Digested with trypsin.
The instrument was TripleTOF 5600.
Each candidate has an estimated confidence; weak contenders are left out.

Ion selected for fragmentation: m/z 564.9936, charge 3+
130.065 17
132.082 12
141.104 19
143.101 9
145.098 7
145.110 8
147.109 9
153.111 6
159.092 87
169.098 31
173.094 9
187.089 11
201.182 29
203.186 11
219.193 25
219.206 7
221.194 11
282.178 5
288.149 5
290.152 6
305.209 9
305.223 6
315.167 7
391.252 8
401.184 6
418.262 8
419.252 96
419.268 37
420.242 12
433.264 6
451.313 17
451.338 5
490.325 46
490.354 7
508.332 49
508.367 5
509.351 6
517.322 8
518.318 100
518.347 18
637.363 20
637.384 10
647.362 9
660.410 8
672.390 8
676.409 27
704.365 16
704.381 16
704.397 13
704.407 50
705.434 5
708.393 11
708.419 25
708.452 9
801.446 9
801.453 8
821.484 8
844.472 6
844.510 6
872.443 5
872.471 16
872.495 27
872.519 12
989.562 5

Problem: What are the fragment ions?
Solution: 451.313 y1 +K[iTRAQ8plex] | 508.332 y2 +G | 637.384 y3 +E | 708.419 y4 +A | 419.252 b1 +[iTRAQ8plex]-N | 518.318 b2 +V | 704.407 b3 +W | 801.453 b4 +P | 872.495 b5 +A | 490.325 a2 | 676.409 a3 | 169.098 PA internal | 282.178 PAI internal | 159.092 imm. W | 305.209 whole tag

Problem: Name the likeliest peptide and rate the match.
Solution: [iTRAQ8plex]-NVWPAIAEGK[iTRAQ8plex]
Posterior probability: 0.99

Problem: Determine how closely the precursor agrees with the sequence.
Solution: The mass error is -13.6 ppm, as the calculated m/z is 565.0013.

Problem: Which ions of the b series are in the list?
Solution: b1, b2, b3, b4 and b5.

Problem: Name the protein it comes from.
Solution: Enoyl reductase (ER) domain-containing protein (Ahy_B10g100987, A0A444WY58), residues 647 to 656 (other genes whose proteins hold it: 2).

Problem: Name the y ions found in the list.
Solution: y1, y2, y3 and y4.